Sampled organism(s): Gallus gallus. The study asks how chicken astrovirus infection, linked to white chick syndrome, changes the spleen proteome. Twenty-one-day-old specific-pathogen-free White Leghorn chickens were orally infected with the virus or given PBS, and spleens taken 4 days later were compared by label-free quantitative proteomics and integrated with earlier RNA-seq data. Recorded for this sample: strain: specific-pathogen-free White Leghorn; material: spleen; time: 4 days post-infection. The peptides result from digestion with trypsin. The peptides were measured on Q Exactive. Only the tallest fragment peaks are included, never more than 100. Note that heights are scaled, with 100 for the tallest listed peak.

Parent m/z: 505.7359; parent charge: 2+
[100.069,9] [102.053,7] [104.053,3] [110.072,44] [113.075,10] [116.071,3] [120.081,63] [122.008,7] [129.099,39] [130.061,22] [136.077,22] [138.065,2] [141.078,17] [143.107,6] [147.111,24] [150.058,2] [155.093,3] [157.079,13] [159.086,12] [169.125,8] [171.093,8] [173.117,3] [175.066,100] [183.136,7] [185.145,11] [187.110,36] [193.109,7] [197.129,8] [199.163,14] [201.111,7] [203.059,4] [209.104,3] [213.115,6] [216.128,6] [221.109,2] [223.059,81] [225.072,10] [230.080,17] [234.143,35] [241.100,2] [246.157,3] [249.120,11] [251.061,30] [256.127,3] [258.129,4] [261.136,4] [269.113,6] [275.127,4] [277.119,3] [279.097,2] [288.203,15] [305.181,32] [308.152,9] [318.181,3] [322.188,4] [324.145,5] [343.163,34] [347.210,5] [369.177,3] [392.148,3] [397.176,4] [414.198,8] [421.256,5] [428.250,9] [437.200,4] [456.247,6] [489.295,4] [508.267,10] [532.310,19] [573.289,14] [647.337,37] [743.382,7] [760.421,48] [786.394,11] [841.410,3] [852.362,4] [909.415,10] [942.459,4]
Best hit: TC[+45.9877]LDNLASK (prob. 99%)
Modified residues: methylthio (MMTS) blocking on C2
Elemental formula: C40H71N11O15S2
Mass error: -0.0 ppm
Share of listed intensity explained: 32%
Bond coverage: 7 of 8
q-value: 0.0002
From protein: IQ motif containing GTPase activating protein 3 (IQGAP1, A0A8V0WZC4)
Taxon: Gallus gallus
Measured neutral mass: 1009.457 Da
Residues the ladder does not order: N5-L6
Peak labels: 147.111 (y1); 234.143 (y2); 305.181 (y3); 532.310 (y5); 647.337 (y6); 760.421 (y7); 909.415 (y8); 743.382 (y7-NH3); 223.059 (a2); 343.163 (int. LDN); 414.198 (int. DNLA); 456.247 (int. LDNL)